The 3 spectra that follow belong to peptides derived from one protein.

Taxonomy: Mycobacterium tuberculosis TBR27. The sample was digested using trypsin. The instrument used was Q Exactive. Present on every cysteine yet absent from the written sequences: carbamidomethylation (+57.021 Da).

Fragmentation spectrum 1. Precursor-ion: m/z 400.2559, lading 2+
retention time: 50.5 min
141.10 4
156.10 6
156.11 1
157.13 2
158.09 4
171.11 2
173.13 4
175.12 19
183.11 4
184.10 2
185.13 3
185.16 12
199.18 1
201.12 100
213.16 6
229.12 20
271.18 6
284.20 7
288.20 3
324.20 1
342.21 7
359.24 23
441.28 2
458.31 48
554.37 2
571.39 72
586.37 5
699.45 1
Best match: DIIVALR 99%
Annotation:
| m/z | ion |
|---|---|
| 175.12 | y1 |
| 288.20 | y2 |
| 359.24 | y3 |
| 458.31 | y4 |
| 571.39 | y5 |
| 229.12 | b2 |
| 158.09 | y1-NH3 |
| 271.18 | y2-NH3 |
| 554.37 | y5-NH3 |
| 201.12 | a2 |
| 157.13 | AL-CO internal |
| 171.11 | VA internal |
| 185.13 | AL internal |
| 185.16 | IV-CO internal |
| 213.16 | IV internal |
| 284.20 | IVA internal |

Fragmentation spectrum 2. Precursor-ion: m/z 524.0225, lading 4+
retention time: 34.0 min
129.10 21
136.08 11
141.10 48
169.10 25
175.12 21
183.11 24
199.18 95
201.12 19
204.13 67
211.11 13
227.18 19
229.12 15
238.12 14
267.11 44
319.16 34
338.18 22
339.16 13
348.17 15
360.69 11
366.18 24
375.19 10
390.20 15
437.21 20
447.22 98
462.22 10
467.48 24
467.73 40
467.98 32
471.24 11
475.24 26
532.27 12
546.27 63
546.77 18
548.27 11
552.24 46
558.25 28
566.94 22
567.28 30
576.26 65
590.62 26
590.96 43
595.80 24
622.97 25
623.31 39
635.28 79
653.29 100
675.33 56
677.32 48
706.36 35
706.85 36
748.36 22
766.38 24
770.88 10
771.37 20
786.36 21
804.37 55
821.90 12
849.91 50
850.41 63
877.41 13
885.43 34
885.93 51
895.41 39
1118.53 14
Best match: LIPAGTEHRPSSAVMAHYR 99%
Annotation:
| m/z | ion |
|---|---|
| 175.12 | y1 |
| 338.18 | y2 |
| 475.24 | y3 |
| 238.12 | y3++ |
| 546.27 | y4 |
| 677.32 | y5 |
| 339.16 | y5++ |
| 467.73 | y8++ |
| 1118.53 | y10 |
| 706.36 | y12++ |
| 471.24 | y12+++ |
| 770.88 | y13++ |
| 849.91 | y15++ |
| 566.94 | y15+++ |
| 885.43 | y16++ |
| 590.62 | y16+++ |
| 622.97 | y17+++ |
| 467.48 | y17++++ |
| 227.18 | b2 |
| 199.18 | a2 |
| 136.08 | immonium Y |
| 567.28 | y15+++ M+1 |
| 590.96 | y16+++ M+1 |
| 623.31 | y17+++ M+1 |
| 706.85 | y12++ M+1 |
| 850.41 | y15++ M+1 |
| 885.93 | y16++ M+1 |

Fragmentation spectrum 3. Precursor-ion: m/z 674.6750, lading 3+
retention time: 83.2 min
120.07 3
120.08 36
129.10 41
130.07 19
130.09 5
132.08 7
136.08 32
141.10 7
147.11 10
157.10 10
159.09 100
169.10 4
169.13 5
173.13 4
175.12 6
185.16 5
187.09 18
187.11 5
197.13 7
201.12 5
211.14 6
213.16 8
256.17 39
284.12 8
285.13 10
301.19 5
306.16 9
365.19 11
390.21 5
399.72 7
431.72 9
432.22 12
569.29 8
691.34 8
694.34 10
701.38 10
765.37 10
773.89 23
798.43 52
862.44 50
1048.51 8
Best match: GVVLGNTWFWPADTLAM(ox)K 99%
Annotation:
| m/z | ion |
|---|---|
| 147.11 | y1 |
| 365.19 | y3 |
| 694.34 | y6 |
| 862.44 | y8 |
| 431.72 | y8++ |
| 1048.51 | y9 |
| 157.10 | b2 |
| 256.17 | b3 |
| 130.09 | y1-NH3 |
| 301.19 | y3-CH4SO |
| 701.38 | y7-CH4SO |
| 798.43 | y8-CH4SO |
| 399.72 | y8-CH4SO++ |
| 129.10 | a2 |
| 141.10 | PA-CO internal |
| 169.10 | PA internal |
| 185.16 | VL-CO internal |
| 213.16 | VL internal |
| 284.12 | PAD internal |
| 569.29 | PADTLA internal |
| 120.08 | immonium F |
| 159.09 | immonium W |

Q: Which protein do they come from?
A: Haloalkane dehalogenase 2 (dhmA2, P9WMS1).

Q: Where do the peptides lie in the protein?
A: DIIVALR (52-58), GVVLGNTWFWPADTLAMK (128-145), LIPAGTEHRPSSAVMAHYR (170-188).

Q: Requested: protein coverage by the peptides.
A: Residues covered: 44; residues in the protein: 286; coverage: 15%.